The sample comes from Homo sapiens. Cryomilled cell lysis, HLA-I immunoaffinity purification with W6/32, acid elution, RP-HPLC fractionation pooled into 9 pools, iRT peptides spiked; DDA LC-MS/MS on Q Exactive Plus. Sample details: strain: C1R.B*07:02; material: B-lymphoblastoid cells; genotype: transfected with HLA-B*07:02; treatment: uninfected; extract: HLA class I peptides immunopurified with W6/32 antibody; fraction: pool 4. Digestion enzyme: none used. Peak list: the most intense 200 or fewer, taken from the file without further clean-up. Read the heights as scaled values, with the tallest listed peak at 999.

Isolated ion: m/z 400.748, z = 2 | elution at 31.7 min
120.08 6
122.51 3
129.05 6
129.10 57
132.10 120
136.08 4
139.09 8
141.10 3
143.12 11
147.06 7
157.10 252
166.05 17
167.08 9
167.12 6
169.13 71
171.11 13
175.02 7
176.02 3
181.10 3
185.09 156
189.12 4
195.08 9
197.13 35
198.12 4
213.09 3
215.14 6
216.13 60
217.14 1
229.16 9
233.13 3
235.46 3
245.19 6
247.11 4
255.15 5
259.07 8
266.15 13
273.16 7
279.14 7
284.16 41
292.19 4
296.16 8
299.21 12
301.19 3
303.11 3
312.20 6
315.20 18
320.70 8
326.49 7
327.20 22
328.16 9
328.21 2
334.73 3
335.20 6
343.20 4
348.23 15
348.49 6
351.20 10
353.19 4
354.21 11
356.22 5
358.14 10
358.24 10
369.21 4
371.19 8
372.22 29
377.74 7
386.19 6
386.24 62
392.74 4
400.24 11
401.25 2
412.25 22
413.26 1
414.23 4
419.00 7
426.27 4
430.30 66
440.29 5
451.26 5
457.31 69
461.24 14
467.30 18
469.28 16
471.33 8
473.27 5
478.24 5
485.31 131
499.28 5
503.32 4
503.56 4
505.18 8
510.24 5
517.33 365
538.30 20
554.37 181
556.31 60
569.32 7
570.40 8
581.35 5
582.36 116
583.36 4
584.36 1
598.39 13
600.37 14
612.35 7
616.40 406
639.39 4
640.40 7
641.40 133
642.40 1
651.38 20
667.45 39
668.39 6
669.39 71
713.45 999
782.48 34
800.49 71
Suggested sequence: SPVSKGIL
Confidence: firm
Close rivals: none
PTMs: none
Matched intensity: 78%
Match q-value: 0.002
Protein match: Ribonucleoside-diphosphate reductase large subunit (RRM1, P23921)
Protein positions: 559-566
Protein's organism: Homo sapiens
Fragment ions: [(132.10, "y1+"), (245.19, "y2+"), (430.30, "y4+"), (517.33, "y5+"), (616.40, "y6+"), (713.45, "y7+"), (185.09, "b2+"), (284.16, "b3+"), (371.19, "b4+"), (556.31, "b6+"), (669.39, "b7+"), (335.20, "b7++"), (598.39, "y6-H2O+"), (348.23, "y7-H2O++"), (167.08, "b2-H2O+"), (266.15, "b3-H2O+"), (538.30, "b6-H2O+"), (651.38, "b7-H2O+"), (157.10, "a2+"), (343.20, "a4+"), (641.40, "a7+"), (800.49, "precursor+"), (143.12, "internal-GI-CO"), (169.13, "internal-PV-CO"), (171.11, "internal-GI"), (197.13, "internal-PV"), (198.12, "internal-SK-H2O"), (216.13, "internal-SK"), (255.15, "internal-SKG-H2O"), (273.16, "internal-SKG"), (299.21, "internal-KGI"), (315.20, "internal-VSK"), (372.22, "internal-VSKG"), (386.24, "internal-SKGI"), (412.25, "internal-PVSK"), (469.28, "internal-PVSKG"), (582.36, "internal-PVSKGI"), (217.14, "internal-SK iso1"), (413.26, "internal-PVSK iso1"), (583.36, "internal-PVSKGI iso1"), (642.40, "a7+ iso1")]